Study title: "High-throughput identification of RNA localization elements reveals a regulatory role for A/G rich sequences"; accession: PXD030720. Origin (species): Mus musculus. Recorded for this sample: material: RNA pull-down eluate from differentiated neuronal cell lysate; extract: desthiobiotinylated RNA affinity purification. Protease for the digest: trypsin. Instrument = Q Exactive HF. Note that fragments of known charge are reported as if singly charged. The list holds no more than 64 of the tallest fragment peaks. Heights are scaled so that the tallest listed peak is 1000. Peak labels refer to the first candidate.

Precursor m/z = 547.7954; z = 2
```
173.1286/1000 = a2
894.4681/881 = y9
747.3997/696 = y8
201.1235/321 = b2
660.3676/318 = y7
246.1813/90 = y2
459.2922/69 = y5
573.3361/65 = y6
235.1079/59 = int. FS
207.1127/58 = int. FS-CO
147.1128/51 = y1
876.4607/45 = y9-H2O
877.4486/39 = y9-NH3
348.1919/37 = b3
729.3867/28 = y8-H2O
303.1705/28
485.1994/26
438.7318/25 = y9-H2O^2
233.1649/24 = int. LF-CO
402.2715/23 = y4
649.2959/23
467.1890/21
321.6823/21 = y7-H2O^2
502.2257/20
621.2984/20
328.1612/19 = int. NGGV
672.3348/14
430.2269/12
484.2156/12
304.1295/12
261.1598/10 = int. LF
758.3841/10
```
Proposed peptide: SLFSSNGGVVK
Confidence in the match: firm, 99%
Modified residues: none | Molecular formula: C48H79N13O16 | Precursor error: -0.5 ppm | Backbone bonds with an ion: 8 of 10 | Protein's organism: Mus musculus | Measured neutral mass: 1093.576 Da | Residues the ladder does not order: S1-L2, G8-V9